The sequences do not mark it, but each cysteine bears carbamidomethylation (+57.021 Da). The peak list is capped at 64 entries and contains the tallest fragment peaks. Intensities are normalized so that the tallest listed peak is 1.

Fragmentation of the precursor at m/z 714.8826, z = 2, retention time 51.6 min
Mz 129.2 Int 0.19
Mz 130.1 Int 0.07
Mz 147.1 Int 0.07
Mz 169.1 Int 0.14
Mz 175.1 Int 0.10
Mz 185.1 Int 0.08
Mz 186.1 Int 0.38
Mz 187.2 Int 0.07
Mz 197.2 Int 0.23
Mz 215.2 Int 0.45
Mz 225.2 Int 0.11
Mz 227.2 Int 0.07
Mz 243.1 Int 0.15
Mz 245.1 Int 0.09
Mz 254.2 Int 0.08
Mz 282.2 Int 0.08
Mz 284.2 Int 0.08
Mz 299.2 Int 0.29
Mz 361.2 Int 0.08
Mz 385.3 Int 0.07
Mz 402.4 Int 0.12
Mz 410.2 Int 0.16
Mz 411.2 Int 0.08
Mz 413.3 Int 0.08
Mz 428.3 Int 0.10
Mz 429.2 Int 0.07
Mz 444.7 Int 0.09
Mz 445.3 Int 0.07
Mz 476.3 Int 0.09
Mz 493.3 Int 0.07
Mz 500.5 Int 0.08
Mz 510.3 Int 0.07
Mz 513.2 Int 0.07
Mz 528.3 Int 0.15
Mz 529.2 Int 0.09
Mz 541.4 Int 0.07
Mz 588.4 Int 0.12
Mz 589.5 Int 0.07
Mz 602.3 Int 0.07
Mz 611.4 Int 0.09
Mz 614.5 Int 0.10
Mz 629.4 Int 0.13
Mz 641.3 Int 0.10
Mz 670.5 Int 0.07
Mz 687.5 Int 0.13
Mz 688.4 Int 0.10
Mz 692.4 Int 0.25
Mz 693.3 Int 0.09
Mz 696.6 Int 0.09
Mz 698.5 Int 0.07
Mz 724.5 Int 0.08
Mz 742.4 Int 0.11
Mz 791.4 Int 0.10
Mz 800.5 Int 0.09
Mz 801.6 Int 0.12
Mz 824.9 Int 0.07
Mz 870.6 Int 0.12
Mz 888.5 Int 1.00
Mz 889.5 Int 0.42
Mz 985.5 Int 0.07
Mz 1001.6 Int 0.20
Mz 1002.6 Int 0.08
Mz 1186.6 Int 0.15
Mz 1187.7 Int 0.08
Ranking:
1. EIGQLPVSEDTLK [high, 99%]
Mods: none
Molecular formula: C62H105N15O23
Precursor error: -0.1 ppm
Backbone bonds with an ion: 8 of 12
Protein: Neugrin (Ngrn, Q99KS2)
Position in protein: 149-161
Observed mass: 1427.751 Da
Labelled peaks:
y1-H2O	129.2
y1	147.1
a2	215.2
b2-H2O	225.2
b2	243.1
b3-H2O	282.2
y3	361.2
b4-H2O	410.2
b4	428.3
y8 2+	444.7
y4	476.3
a5	513.2
b5	541.4
y6	692.4
y6 isotope	693.3
y7	791.4
y8	888.5
y8 isotope	889.5
y9	1001.6
y9 isotope	1002.6
y11	1186.6
y11 isotope	1187.7

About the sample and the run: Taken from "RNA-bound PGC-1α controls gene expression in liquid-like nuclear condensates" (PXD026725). In terms of species, the sample is from Mus musculus. The study asks how the C-terminal domain of the transcriptional coactivator PGC-1α binds RNA and assembles protein complexes in muscle cells. Recombinant His-tagged PGC-1α CTD was used to pull down interacting proteins from C2C12 myotube nuclear extracts, with or without RNase treatment, against no-bait controls; TMT proteomics was also performed. C2C12 myotube nuclear extracts incubated with His-tagged PGC-1α CTD (or no bait), RNase A or RNasin pretreatment; His pull-down, TCA precipitation, trypsin digest, C18 cleanup; nanoLC-MS/MS DDA on Orbitrap Fusion Lumos; Progenesis export. The protein sample was treated with trypsin for digestion. Fragment m/z values are accurate only to about 0.5.